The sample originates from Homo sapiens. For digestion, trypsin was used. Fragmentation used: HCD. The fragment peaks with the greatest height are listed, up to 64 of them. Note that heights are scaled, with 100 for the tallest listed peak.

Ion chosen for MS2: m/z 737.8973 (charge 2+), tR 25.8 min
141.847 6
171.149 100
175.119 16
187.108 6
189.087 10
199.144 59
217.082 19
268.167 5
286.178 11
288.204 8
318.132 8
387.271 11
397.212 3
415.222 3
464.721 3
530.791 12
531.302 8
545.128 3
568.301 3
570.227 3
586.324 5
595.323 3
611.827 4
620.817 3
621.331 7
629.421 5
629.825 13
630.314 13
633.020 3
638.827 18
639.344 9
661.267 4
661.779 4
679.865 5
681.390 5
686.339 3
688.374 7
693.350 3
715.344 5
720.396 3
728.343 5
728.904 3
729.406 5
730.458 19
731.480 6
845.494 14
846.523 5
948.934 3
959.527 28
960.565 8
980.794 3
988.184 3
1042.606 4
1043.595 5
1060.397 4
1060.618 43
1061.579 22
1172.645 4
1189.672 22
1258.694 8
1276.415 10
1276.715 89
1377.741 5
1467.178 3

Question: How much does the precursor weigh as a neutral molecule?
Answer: By the relation M = (m/z − 1.00728) × 2, M is 1473.780 Da.

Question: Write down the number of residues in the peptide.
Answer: It contains 12 residues.

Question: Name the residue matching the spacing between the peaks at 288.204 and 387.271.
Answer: The interval measures 99.067 and matches valine (V), residue mass 99.068.

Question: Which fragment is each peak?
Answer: 171.149 a2, 175.119 y1, 187.108 int. VS, 189.087 int. SE-CO, 199.144 b2, 217.082 int. SE, 268.167 b3-H2O, 286.178 b3, 288.204 y2, 318.132 int. SET, 387.271 y3, 397.212 b4-H2O, 415.222 b4, 530.791 y8^2, 531.302 y8^2 M+1, 586.324 y9-H2O^2, 595.323 y9^2, 629.421 y4, 629.825 y10-H2O^2, 630.314 b6, 638.827 y10^2, 679.865 y11-NH3^2, 688.374 y11^2, 728.904 prec-H2O^2, 729.406 prec-NH3^2, 730.458 y5, 845.494 y6, 959.527 y7

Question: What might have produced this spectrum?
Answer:
1. VVSETNDTK[+114.0429]VLR | near certain